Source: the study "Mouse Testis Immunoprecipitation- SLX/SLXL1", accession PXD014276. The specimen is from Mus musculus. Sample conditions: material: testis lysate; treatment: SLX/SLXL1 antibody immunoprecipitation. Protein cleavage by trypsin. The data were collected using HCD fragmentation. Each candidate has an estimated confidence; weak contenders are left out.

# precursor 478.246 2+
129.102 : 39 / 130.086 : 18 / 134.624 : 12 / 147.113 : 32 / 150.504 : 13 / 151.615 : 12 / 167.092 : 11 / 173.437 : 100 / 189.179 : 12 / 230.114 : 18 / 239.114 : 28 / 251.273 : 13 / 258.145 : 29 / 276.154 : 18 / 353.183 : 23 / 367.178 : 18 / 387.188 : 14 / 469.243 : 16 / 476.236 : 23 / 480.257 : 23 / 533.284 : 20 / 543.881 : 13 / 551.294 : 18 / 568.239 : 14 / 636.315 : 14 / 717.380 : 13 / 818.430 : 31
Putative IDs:
  HTQLAEEK, 99%
Monoisotopic mass: 954.4771 Da; Explained intensity: 60%; Bond coverage: 7 of 7; From protein: Myosin-11 (Myh11, O08638); Protein positions: 882-889; Organism: Mus musculus; Neutral mass: 954.477 Da
Fragment annotation:
129.102,y1-H2O
130.086,y1-NH3
147.113,y1
230.114,int. TQ
239.114,b2
258.145,y2-H2O
276.154,y2
367.178,b3
387.188,y3-H2O
469.243,precursor-H2O(2+)
476.236,y4
480.257,b4
533.284,b5-H2O
551.294,b5
717.380,y6
818.430,y7